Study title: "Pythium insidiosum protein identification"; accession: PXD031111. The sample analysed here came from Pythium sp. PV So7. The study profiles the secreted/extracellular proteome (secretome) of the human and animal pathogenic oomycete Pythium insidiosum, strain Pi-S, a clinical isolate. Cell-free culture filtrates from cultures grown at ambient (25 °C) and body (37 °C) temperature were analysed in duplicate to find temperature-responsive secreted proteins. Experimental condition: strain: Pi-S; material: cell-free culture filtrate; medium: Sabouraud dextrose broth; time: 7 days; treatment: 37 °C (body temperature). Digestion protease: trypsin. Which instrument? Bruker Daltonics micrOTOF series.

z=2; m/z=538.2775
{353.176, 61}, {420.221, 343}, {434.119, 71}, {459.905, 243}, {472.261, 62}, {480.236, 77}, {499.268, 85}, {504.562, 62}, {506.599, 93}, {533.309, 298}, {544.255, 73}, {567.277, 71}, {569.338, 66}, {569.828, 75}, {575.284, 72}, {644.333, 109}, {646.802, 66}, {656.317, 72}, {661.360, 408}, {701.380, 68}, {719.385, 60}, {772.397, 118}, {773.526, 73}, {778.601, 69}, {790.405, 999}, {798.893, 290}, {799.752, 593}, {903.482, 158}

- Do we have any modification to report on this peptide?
  None to report.

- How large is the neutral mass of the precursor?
  With 1.00728 as the proton mass, (m/z − 1.00728) × 2 = 1074.540 Da.

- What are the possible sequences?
  GDIEQLWSK, very high

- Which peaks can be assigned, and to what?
  y3 420.221; y4 533.309; y5 661.360; y6 790.405; y7 903.482; b6 656.317; y5-17 644.333; y6-18 772.397

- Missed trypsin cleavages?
  No.

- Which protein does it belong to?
  Thioredoxin domain-containing protein (P43SY_005165, A0AAD5M4Y7, Pythium insidiosum), residues 135 to 143.

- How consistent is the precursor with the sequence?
  Theoretical m/z = 538.2746, thus error = +5.5 ppm.

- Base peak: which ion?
  That peak, m/z 790.405, is y6: the last 6 residues (EQLWSK), charge 1+.